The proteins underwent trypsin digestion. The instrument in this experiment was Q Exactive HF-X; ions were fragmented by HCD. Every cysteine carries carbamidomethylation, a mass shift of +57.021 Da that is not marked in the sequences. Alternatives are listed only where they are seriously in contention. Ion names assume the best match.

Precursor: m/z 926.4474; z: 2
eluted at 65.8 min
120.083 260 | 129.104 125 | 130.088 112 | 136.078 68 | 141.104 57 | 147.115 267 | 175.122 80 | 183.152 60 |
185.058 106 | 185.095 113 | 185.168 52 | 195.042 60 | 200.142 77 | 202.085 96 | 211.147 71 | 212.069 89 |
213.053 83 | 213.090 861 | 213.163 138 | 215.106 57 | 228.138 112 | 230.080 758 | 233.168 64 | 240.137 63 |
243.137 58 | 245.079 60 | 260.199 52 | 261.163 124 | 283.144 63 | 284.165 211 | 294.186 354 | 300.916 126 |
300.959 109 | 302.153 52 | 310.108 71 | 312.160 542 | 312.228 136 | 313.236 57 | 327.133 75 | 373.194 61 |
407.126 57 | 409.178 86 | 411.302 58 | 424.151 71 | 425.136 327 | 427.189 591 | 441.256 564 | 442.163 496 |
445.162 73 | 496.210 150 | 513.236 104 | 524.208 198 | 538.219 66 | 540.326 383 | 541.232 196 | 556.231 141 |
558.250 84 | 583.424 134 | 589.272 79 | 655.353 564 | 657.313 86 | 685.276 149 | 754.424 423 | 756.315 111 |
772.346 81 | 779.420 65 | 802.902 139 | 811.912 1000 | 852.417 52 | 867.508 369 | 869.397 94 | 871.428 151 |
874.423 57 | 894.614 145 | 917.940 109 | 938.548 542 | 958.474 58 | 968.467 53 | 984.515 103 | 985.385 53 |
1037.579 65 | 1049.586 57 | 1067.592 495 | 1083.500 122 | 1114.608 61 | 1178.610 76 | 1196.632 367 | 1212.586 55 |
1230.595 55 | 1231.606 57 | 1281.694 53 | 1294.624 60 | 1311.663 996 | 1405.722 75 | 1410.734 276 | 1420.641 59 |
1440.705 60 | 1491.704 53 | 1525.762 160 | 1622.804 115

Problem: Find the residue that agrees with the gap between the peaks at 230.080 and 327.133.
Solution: The gap is 97.053, which matches proline (P), residue mass 97.053.

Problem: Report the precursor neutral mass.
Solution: Neutral mass = 2 × (m/z − 1.00728) = 1850.880 Da.

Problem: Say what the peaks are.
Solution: imm(F) (120.08) | y1-H2O (129.10) | y1-NH3 (130.09) | y1 (147.12) | internal PD-CO (185.10) | internal LV-CO (185.17) | a2 (202.09) | b2-H2O (212.07) | b2-NH3 (213.05) | internal PD (213.09) | internal LV (213.16) | internal DV (215.11) | b2 (230.08) | internal DE (245.08) | y2 (294.19) | b3-NH3 (310.11) | internal PDV (312.16) | b3 (327.13) | b4-H2O (424.15) | b4-NH3 (425.14) | internal PDVD (427.19) | y3 (441.26) | b4 (442.16) | internal DEEA (445.16) | a5 (513.24) | b5-NH3 (524.21) | y4 (540.33) | b5 (541.23) | internal PDVDE (556.23) | y5 (655.35) | internal PDVDEE (685.28) | y6 (754.42) | y14-H2O++ (802.90) | y14++ (811.91) | y7 (867.51) | p-NH3++ (917.94) | y8 (938.55) | b9 (985.39) | y9-H2O (1049.59) | y9 (1067.59) | y10 (1196.63) | y11 (1311.66) | y12 (1410.73) | y13 (1525.76) | y14 (1622.80)

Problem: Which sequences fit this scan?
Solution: DNPDVDEEALVDVFFK [confident, 99%]

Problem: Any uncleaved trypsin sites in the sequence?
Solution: No site was missed.

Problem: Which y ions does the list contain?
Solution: y1, y2, y3, y4, y5, y6, y7, y8, y9, y10, y11, y12, y13 and y14.

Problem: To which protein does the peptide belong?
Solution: L-lactate dehydrogenase (ldh, A0AAW8RA11, Carnobacterium divergens), residues 205 to 220.